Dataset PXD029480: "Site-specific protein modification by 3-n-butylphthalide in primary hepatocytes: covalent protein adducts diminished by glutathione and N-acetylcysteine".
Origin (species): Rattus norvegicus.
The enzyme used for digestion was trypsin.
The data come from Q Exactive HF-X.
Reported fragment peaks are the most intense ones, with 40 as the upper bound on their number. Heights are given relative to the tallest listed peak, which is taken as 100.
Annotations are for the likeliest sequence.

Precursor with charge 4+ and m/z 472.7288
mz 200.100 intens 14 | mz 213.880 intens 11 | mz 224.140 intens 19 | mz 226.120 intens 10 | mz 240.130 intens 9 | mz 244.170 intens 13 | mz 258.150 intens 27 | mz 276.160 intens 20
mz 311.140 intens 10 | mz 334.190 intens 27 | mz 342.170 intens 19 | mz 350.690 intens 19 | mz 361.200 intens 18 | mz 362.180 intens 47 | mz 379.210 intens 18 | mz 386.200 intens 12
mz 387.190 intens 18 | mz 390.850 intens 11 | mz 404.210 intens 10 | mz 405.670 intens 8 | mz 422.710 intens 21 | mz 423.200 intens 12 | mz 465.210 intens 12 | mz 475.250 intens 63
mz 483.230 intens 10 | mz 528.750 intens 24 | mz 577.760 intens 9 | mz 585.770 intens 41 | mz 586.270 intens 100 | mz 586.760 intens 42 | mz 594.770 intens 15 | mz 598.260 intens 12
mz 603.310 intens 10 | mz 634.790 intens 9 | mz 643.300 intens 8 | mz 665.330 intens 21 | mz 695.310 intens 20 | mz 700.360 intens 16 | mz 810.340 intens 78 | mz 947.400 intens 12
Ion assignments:
m/z 586.270: b(10)-NH3++
m/z 475.250: y(4)+
m/z 362.180: b(3)-NH3+
m/z 585.770: b(10)-H2O++
m/z 258.150: y(2)-H2O+
m/z 528.750: b(9)-NH3++
m/z 422.710: b(7)-NH3++
m/z 276.160: y(2)+
m/z 695.310: int PDRNPD
m/z 350.690: y(6)++
m/z 342.170: y(6)-NH3++
m/z 224.140: b(2)-H2O+
m/z 361.200: b(3)-H2O+
m/z 379.210: b(3)+
m/z 387.190: y(3)-NH3+
m/z 700.360: y(6)+
m/z 594.770: b(10)++
m/z 386.200: y(3)-H2O+
m/z 603.310: y(5)+
m/z 483.230: int PDRN
m/z 404.210: y(3)+
m/z 226.120: int PQ
m/z 634.790: b(11)-NH3++
m/z 643.300: b(11)++
Putative IDs:
1. QLHPDRNPDDPQAQEK, very likely
Modified residues: none
Calculated mass: 1886.8871 Da
Precursor mass error: -0.5 ppm
Protein: DnaJ homolog subfamily B member 11 (Dnajb11, Q6TUG0)
Location: 51-66
Species: Rattus norvegicus
Neutral mass: 1886.886 Da
Peptide ends: one end was not made by the enzyme
Order not fixed by the main ion series: Q1-H3, P4-D10, E15-K16